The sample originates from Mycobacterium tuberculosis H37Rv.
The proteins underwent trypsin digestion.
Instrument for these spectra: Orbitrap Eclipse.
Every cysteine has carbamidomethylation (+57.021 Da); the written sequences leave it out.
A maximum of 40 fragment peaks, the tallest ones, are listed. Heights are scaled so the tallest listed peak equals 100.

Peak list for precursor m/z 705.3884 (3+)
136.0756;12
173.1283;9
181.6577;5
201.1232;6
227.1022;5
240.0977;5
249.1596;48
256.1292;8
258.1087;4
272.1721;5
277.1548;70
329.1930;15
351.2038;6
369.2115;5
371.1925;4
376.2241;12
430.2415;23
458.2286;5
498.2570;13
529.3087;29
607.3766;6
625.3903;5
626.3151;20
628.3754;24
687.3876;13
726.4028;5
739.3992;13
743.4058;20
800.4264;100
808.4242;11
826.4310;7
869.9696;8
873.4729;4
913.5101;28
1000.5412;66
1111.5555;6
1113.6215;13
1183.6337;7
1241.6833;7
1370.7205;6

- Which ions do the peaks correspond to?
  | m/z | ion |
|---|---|
| 272.1721 | y2 +PR |
| 329.1930 | y3 +G |
| 430.2415 | y4 +T |
| 529.3087 | y5 +V |
| 628.3754 | y6 +V |
| 743.4058 | y7 +D |
| 800.4264 | y8 +G |
| 913.5101 | y9 +L |
| 1000.5412 | y10 +S |
| 1113.6215 | y11 +I |
| 1241.6833 | y12 +Q |
| 1370.7205 | y13 +E |
| 869.9696 | y17^2 |
| 277.1548 | b2 +LY |
| 376.2241 | b3 +V |
| 873.4729 | b8 |
| 1183.6337 | b11-18 |
| 249.1596 | a2 |
| 173.1283 | internal SI-28 |
| 201.1232 | internal SI |
| 240.0977 | internal EQ-18 |
| 256.1292 | internal PAS |
| 258.1087 | internal EQ |
| 369.2115 | internal PASI |
| 371.1925 | internal IEQ |
| 498.2570 | internal PASIE |
| 626.3151 | internal PASIEQ |
| 136.0756 | immonium Y |

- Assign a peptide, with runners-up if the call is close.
  LYVPASIEQISLGDVVTGPR
Chance of being right: 99%

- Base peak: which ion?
  The identity of the m/z 800.4264 peak is y8: the last 8 residues (GDVVTGPR), charge 1+.

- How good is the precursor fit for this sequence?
  With a calculated m/z of 705.3879, the error comes to +0.7 ppm.

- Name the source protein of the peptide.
  Phenolphthiocerol/phthiocerol polyketide synthase subunit A (ppsA, P9WQE7), residues 1202 to 1221.